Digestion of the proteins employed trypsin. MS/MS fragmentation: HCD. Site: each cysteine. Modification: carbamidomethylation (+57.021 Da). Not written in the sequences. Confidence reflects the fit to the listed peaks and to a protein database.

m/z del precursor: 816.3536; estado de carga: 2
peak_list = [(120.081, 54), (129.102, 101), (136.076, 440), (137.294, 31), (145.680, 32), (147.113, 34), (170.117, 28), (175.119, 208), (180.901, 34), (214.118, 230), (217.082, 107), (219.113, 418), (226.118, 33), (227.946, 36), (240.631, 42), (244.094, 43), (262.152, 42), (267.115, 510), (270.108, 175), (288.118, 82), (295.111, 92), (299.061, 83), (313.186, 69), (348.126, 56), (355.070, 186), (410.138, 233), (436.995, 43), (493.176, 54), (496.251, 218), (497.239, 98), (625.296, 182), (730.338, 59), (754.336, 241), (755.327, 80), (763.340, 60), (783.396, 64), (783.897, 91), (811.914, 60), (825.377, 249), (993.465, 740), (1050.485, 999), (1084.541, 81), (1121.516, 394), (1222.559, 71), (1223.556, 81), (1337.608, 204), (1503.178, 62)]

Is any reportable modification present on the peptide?
No modifications to list.

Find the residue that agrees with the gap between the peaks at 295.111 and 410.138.
Taking the difference yields 115.027, in agreement with aspartate (D), residue mass 115.027.

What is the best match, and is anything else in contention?
1. YMDTAGPAAEEFSSR [99%]

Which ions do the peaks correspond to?
m/z 120.081: imm. F
m/z 136.076: imm. Y
m/z 175.119: y1
m/z 217.082: int(DT)
m/z 226.118: int(AGP)
m/z 262.152: y2
m/z 267.115: a2
m/z 270.108: int(DTA-H2O)
m/z 288.118: int(DTA)
m/z 295.111: b2
m/z 348.126: int(MDT)
m/z 410.138: b3
m/z 493.176: b4-H2O
m/z 496.251: y4
m/z 497.239: y9^2+
m/z 625.296: y5
m/z 754.336: y6
m/z 825.377: y7
m/z 993.465: y9
m/z 1050.485: y10
m/z 1121.516: y11
m/z 1222.559: y12
m/z 1223.556: y12 13C
m/z 1337.608: y13

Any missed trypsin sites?
No missed sites.

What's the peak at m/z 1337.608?
m/z 1337.608 corresponds to y13, i.e. the last 13 residues (DTAGPAAEEFSSR), charge 1+.

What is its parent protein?
Homeobox protein Hox-A13 (HOXA13, P31271), residues 210 to 224.